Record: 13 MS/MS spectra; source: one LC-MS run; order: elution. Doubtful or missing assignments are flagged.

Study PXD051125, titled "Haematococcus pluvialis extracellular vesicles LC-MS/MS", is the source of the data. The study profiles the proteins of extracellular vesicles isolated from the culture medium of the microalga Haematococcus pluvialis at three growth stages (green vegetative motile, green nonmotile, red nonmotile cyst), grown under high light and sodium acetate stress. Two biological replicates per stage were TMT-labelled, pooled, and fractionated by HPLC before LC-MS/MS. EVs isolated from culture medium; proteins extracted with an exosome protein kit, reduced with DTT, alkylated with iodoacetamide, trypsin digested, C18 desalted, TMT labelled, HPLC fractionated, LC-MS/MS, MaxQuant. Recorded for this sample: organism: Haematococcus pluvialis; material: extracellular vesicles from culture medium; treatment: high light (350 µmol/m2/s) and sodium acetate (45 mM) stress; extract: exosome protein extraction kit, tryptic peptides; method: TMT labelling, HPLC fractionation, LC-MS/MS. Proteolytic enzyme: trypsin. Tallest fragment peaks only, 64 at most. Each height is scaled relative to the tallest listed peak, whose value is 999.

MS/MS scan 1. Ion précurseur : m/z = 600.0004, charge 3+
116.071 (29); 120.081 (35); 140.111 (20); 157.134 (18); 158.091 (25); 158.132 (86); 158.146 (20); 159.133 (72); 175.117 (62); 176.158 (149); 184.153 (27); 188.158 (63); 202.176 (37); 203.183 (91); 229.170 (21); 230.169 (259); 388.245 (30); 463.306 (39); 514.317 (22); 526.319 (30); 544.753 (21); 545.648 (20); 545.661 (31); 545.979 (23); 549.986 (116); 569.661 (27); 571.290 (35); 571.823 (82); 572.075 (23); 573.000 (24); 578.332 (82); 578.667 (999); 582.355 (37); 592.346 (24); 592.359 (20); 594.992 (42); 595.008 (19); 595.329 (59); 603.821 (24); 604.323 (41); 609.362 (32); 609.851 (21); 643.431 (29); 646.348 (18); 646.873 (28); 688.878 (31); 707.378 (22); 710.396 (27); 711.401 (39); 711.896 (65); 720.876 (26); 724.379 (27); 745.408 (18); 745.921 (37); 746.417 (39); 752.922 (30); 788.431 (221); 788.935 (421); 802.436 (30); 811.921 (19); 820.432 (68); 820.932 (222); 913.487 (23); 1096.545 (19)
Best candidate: [TMT6plex]-M[Oxidation]EEVK[TMT6plex]DESK[TMT6plex] - 75%
Annotation: cleaved tag at 230.169 | y2 at 463.306 | b3-CH4SO at 571.290 | precursor-CH4SO+++ at 578.667 | y6++ at 582.355 | y3 at 592.346 | b6++ at 603.821 | y7++ at 646.873 | y4 at 707.378 | y8++ at 711.401 | y8++ isotope at 711.896

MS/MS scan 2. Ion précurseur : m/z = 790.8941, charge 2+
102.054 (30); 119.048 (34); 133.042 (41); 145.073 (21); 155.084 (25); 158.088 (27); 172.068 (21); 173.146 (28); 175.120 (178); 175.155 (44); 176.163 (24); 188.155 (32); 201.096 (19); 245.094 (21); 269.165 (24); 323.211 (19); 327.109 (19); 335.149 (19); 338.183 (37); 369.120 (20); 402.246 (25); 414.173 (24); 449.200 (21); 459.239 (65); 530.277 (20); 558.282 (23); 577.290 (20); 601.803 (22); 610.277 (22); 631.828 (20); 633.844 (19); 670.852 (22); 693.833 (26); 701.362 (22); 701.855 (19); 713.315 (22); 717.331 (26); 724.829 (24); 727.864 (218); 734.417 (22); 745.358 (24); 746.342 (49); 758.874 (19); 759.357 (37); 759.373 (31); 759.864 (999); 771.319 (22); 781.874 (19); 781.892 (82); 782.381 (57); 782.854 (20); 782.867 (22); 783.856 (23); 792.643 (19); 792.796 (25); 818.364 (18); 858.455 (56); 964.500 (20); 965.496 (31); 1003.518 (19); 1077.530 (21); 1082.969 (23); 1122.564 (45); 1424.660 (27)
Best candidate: [TMT6plex]-NDSAQLQQEYR - 70%
Annotation: imm E at 102.054 | y1 at 175.120 | y2 at 338.183 | b2 at 459.239 | y10-H2O++ at 610.277 | b5 at 745.358 | precursor-H2O++ at 781.892 | precursor-NH3++ at 782.381 | b6 at 858.455 | y7 at 964.500 | y9 at 1122.564

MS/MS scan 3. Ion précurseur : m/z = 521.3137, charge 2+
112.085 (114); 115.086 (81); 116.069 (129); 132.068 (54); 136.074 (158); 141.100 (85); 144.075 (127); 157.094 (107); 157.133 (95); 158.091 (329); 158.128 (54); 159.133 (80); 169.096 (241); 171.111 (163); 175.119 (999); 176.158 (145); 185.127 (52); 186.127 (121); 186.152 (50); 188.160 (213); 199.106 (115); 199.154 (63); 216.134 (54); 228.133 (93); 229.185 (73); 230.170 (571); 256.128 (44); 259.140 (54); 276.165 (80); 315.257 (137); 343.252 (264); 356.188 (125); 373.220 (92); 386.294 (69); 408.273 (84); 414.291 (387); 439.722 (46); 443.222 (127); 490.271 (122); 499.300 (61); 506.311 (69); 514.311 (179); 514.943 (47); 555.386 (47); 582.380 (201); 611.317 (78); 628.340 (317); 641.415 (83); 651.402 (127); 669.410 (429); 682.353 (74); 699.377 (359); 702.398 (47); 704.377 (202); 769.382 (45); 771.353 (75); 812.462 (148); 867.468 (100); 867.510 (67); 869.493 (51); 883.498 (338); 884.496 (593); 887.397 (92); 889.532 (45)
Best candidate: [TMT6plex]-LAPASPTR - 85%
Calculated monoisotopic mass: 1040.6181 Da
Annotation: imm R-NH3 at 112.085 | int. AP-CO at 141.100 | y1-NH3 at 158.091 | int. AP at 169.096 | int. PT-CO at 171.111 | y1 at 175.119 | int. PT at 199.106 | cleaved tag at 230.170 | int. PAS at 256.128 | y2-NH3 at 259.140 | y2 at 276.165 | a1 at 315.257 | b1 at 343.252 | y3-NH3 at 356.188 | y3 at 373.220 | a2 at 386.294 | b2 at 414.291 | y4-NH3 at 443.222 | b4 at 582.380 | y6-NH3 at 611.317 | y6 at 628.340 | a5 at 641.415 | b5-H2O at 651.402 | b5 at 669.410 | y7-NH3 at 682.353 | y7 at 699.377 | b7 at 867.510

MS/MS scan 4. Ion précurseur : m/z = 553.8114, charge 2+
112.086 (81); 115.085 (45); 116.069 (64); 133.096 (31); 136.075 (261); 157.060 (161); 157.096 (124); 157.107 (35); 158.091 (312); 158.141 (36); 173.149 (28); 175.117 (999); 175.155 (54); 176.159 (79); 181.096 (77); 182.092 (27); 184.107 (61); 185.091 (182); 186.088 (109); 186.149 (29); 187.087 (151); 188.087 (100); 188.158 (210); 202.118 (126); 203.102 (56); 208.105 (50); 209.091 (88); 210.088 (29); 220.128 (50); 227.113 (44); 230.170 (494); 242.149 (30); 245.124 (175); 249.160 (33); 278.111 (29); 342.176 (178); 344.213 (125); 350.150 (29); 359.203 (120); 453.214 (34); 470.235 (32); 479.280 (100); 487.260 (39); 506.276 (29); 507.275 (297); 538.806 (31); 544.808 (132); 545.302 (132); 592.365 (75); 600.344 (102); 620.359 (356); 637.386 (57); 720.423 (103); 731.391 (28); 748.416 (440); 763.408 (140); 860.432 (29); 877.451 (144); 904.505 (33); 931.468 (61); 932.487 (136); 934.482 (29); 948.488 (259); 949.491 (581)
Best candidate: [TMT6plex]-NYLQPSR - 65%
Annotation: imm R-NH3 at 112.086 | imm Y at 136.075 | int. PS-CO at 157.096 | y1-H2O at 157.107 | y1-NH3 at 158.091 | y1 at 175.117 | int. PS at 185.091 | cleaved tag at 230.170 | int. LQ at 242.149 | y2-NH3 at 245.124 | y3-NH3 at 342.176 | b1 at 344.213 | y3 at 359.203 | y4-NH3 at 470.235 | a2 at 479.280 | y4 at 487.260 | b2 at 507.275 | precursor-H2O++ at 544.808 | precursor-NH3++ at 545.302 | a3 at 592.365 | y5 at 600.344 | b3 at 620.359 | a4 at 720.423 | b4-NH3 at 731.391 | b4 at 748.416 | y6 at 763.408

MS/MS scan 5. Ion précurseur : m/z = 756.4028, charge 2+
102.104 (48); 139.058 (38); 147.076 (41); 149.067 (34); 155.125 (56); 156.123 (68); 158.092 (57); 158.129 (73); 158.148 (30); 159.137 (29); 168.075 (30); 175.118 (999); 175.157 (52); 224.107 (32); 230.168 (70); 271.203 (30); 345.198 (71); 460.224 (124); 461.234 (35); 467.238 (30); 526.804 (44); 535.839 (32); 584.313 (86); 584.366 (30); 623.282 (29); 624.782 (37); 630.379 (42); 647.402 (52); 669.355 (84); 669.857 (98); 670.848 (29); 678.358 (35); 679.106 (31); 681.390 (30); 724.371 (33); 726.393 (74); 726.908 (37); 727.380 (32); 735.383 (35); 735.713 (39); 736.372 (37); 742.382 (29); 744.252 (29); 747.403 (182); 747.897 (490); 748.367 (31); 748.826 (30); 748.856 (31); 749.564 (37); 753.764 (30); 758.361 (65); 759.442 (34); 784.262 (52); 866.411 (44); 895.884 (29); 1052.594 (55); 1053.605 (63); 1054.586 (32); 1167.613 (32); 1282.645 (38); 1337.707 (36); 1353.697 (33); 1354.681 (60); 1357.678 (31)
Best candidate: [TMT6plex]-DDYIEK[TMT6plex]DR - 90%
Calculated monoisotopic mass: 1510.8033 Da
Annotation: y1-NH3 at 158.092 | y1 at 175.118 | cleaved tag at 230.168 | b1 at 345.198 | b2 at 460.224 | y6++ at 526.804 | y7++ at 584.313 | b3 at 623.282 | y3-NH3 at 630.379 | y3 at 647.402 | b7++ at 669.355 | b7++ isotope at 669.857 | b4 at 736.372 | precursor-H2O++ at 747.403 | precursor-NH3++ at 747.897 | y6 at 1052.594 | y6 isotope at 1053.605 | y7 at 1167.613 | b7 at 1337.707

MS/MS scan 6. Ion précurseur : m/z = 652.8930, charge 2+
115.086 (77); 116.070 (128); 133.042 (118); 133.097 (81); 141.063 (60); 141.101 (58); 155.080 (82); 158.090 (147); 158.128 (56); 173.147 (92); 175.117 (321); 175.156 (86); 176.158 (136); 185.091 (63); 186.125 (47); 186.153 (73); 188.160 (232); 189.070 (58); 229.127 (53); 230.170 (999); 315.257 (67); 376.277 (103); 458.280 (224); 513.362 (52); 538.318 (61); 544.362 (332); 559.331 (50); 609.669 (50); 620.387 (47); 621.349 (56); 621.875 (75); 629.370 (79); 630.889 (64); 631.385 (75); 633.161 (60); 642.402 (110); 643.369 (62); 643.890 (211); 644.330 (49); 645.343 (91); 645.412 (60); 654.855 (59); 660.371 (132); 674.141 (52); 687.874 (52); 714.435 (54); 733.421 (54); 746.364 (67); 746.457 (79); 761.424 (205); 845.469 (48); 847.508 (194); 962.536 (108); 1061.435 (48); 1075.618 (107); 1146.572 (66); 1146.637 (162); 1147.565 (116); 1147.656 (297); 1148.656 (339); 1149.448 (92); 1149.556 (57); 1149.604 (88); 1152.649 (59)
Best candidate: [TMT6plex]-IDTTTPAK[TMT6plex] - 85%
Calculated monoisotopic mass: 1303.7753 Da
Annotation: cleaved tag at 230.170 | a1 at 315.257 | y1 at 376.277 | b2 at 458.280 | y3 at 544.362 | b3 at 559.331 | precursor-H2O++ at 643.890 | y4 at 645.412 | b4 at 660.371 | y5 at 746.457 | b5 at 761.424 | y6 at 847.508 | y7 at 962.536

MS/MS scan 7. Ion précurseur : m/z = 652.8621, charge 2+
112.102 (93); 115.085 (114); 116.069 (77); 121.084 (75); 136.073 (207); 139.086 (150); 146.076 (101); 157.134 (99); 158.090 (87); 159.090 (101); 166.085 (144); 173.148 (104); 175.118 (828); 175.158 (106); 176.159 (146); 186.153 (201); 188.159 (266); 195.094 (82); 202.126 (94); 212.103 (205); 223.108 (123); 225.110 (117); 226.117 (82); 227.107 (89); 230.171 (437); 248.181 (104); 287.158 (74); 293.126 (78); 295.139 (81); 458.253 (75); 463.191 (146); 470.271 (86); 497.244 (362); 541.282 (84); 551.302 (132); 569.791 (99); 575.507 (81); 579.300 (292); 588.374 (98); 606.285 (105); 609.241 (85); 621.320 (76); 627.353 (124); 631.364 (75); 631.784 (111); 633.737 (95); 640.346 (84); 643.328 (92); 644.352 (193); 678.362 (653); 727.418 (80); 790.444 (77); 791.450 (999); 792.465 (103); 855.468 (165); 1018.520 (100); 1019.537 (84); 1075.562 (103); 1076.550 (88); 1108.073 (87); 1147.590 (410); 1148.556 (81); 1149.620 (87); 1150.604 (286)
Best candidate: [TMT6plex]-GYEVLPNQR - 80%
Annotation: imm Y at 136.073 | y1-NH3 at 158.090 | y1 at 175.118 | cleaved tag at 230.171 | y4-NH3 at 497.244 | a3 at 551.302 | b3 at 579.300 | y5 at 627.353 | precursor-NH3++ at 644.352 | b4 at 678.362 | b5 at 791.450 | y7 at 855.468 | y8 at 1018.520

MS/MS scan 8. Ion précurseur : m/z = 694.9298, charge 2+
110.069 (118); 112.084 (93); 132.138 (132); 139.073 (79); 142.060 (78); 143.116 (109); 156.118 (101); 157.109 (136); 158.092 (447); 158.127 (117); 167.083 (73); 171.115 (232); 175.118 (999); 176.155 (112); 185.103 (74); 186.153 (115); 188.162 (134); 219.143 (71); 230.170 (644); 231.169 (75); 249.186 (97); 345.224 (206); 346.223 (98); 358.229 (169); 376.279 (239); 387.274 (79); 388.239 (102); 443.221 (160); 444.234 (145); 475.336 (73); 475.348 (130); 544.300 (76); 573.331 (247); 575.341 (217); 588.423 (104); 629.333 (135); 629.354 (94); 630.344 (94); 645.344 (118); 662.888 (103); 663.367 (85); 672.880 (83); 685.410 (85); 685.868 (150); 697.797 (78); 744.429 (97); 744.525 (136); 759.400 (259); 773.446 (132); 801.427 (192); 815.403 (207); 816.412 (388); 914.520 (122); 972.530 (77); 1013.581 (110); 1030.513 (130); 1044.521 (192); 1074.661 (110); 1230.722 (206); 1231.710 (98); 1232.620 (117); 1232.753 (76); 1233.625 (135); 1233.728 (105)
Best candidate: [TMT6plex]-SAQEGVLVK[TMT6plex] - 65%
Annotation: cleaved tag at 230.170 | y1 at 376.279 | b2 at 388.239 | y2 at 475.348 | y3 at 588.423 | b4 at 645.344 | y5 at 744.525 | b6 at 801.427 | b7 at 914.520 | b8 at 1013.581

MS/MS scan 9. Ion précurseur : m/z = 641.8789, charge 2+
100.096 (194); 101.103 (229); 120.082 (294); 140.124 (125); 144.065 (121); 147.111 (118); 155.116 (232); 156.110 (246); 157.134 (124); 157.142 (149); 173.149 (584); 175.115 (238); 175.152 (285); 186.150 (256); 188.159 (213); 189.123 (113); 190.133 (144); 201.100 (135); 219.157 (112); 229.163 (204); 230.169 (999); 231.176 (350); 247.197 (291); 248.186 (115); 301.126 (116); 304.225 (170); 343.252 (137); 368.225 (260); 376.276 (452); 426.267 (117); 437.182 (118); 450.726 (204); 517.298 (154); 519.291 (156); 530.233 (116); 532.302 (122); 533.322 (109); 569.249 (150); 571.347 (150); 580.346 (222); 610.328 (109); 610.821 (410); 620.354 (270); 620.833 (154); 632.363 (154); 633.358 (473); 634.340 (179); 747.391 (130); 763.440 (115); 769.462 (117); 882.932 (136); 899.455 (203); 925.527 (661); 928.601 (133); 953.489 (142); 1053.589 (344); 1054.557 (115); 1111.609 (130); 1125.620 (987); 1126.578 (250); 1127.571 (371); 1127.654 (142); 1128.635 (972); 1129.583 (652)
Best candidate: no peptide assigned

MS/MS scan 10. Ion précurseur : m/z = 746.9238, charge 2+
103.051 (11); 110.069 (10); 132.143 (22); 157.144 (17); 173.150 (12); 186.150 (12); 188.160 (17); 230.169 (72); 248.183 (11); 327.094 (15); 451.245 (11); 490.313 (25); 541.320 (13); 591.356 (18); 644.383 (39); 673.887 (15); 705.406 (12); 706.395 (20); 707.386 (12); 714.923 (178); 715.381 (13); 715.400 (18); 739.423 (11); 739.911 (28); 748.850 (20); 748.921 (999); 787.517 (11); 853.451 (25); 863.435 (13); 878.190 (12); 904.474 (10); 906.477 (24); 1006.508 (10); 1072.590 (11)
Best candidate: [TMT6plex]-LM[Oxidation]DLADVNK[TMT6plex] - 30%
Annotation: cleaved tag at 230.169 | y2 at 490.313 | b3-CH4SO at 541.320 | precursor-CH4SO++ at 714.923 | b6 at 904.474

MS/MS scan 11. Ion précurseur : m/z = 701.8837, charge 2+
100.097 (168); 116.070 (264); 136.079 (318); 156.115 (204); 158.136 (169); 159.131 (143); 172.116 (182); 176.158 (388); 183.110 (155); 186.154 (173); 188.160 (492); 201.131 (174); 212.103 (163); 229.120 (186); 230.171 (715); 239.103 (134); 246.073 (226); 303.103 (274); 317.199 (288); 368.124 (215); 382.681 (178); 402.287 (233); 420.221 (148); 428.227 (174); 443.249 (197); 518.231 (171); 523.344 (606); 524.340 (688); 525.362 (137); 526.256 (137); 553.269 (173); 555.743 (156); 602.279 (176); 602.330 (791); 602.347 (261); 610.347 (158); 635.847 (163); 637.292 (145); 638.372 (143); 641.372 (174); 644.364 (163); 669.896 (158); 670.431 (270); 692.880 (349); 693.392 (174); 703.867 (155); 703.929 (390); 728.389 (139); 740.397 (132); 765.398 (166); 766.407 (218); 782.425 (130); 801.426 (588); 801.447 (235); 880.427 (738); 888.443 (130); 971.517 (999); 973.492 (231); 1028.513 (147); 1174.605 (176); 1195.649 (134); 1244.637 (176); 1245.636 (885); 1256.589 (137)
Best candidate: [TMT6plex]-SLGDYDFK[TMT6plex] - 60%
Annotation: cleaved tag at 230.171 | b1 at 317.199 | a2 at 402.287 | y2 at 523.344 | b4 at 602.330 | y3 at 638.372 | precursor-H2O++ at 692.880 | b5 at 765.398 | y4 at 801.426 | b6 at 880.427 | y6 at 973.492

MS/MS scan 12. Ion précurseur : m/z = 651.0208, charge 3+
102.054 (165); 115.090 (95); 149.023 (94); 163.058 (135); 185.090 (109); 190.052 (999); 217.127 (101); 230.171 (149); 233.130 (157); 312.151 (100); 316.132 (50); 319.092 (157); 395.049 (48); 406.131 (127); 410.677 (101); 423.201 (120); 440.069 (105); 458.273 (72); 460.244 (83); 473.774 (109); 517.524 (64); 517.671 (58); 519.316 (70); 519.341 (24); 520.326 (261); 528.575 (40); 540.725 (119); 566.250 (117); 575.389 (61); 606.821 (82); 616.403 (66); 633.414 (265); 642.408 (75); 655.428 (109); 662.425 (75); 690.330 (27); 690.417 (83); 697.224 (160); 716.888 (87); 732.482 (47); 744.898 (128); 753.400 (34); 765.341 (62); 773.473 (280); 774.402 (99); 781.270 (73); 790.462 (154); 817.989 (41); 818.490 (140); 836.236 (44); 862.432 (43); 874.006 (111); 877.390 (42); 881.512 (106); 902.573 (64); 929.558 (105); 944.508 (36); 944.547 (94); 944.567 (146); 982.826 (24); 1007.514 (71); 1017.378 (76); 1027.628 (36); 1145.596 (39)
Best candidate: [Acetyl]-M[Oxidation]ESPFK[TMT6plex]PDVLSGK[TMT6plex] - 55%
Annotation: imm E at 102.054 | b1 at 190.052 | cleaved tag at 230.171 | b2 at 319.092 | b3 at 406.131 | y3 at 520.326 | y4 at 633.414 | y8-H2O++ at 642.408 | y5 at 732.482 | y10++ at 773.473 | y12++ at 881.512 | y7 at 944.567 | b6 at 1007.514

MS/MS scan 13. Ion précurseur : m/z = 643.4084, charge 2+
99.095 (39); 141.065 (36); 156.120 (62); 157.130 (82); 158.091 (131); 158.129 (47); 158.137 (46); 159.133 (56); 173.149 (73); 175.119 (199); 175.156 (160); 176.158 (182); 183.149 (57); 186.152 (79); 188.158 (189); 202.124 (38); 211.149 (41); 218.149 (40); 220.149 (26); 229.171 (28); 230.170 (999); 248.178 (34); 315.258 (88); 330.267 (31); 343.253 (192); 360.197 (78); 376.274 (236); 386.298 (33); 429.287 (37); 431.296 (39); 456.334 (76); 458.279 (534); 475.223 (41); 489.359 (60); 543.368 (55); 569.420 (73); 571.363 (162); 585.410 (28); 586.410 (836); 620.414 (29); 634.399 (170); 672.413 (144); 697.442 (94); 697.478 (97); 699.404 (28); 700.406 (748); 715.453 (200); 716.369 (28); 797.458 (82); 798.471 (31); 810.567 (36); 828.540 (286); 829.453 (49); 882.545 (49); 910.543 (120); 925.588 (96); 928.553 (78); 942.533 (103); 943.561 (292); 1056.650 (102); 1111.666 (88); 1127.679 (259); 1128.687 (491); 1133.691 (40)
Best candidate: [TMT6plex]-LDLEPIK[TMT6plex] - 90%
Calculated monoisotopic mass: 1284.8059 Da
Annotation: cleaved tag at 230.170 | a1 at 315.258 | b1 at 343.253 | y1 at 376.274 | b2 at 458.279 | y2 at 489.359 | a3 at 543.368 | b3 at 571.363 | y3 at 586.410 | precursor-H2O++ at 634.399 | a4 at 672.413 | y4-H2O at 697.442 | b4 at 700.406 | y4 at 715.453 | b5 at 797.458 | y5 at 828.540 | a6 at 882.545 | b6 at 910.543 | y6 at 943.561